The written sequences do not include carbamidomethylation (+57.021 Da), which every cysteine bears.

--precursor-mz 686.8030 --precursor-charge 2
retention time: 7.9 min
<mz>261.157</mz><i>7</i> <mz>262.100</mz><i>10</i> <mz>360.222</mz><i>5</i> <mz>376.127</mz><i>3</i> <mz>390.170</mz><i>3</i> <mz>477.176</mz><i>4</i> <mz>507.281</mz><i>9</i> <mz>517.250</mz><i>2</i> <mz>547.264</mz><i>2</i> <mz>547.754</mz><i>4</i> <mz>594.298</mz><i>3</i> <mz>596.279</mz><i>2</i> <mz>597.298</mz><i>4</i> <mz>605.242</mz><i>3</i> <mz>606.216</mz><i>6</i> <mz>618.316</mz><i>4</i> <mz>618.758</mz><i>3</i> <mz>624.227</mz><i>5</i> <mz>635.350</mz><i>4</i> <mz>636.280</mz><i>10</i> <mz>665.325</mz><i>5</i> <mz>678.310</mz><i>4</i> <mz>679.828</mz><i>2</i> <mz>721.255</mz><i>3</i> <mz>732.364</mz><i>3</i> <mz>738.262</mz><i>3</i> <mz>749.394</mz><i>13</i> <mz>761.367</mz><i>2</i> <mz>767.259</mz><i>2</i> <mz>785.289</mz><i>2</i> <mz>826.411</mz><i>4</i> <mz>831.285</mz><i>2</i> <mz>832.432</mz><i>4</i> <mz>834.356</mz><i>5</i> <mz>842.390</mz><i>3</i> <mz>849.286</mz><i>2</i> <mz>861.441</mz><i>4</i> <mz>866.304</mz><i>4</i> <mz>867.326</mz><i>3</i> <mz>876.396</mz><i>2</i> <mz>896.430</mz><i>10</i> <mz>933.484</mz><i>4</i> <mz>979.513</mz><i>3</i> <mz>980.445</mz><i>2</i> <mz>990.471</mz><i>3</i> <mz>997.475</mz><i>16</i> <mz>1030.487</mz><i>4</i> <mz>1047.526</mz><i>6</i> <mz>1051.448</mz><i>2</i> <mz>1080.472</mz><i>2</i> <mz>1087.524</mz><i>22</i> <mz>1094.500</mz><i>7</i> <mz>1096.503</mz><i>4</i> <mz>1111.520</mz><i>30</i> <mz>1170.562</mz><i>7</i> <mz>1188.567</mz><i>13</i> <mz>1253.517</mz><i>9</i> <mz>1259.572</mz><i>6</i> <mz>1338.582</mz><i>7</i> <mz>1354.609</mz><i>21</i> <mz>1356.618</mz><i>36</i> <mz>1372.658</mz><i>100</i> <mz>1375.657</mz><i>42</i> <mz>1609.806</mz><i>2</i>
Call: TCNTM[Oxidation]NQFVNK
P(correct): 0.99
Competing matches: nothing close
Modifications: oxidation on M5
Molecular formula: C55H89N17O20S2
Calculated mass: 1371.5911 Da
Matched intensity: 28%
Cleavages seen: 9 of 10
Protein match: COP9 signalosome complex subunit 6 (Cops6, O88545)
Neutral mass: 1371.591 Da
Fragment matches: 261.16: y2, 360.22: y3, 635.35: y5, 749.39: y6, 896.43: y7, 997.48: y8, 1111.52: y9, 636.28: y10²⁺, 376.13: b3, 477.18: b4, 738.26: b6, 866.30: b7, 618.32: y5-NH3, 732.36: y6-NH3, 832.43: y7-CH4SO, 933.48: y8-CH4SO, 980.45: y8-NH3, 1047.53: y9-CH4SO, 1094.50: y9-NH3, 547.26: y9-H2O²⁺, 547.75: y9-NH3²⁺, 849.29: b7-NH3

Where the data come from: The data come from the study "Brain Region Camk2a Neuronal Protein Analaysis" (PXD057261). The sample analysed here came from Mus musculus. Recorded for this sample: extract: BONCAT-labelled protein enrichment (DBCO beads). Protease used: trypsin. Tandem mass spectra were obtained on timsTOF Pro.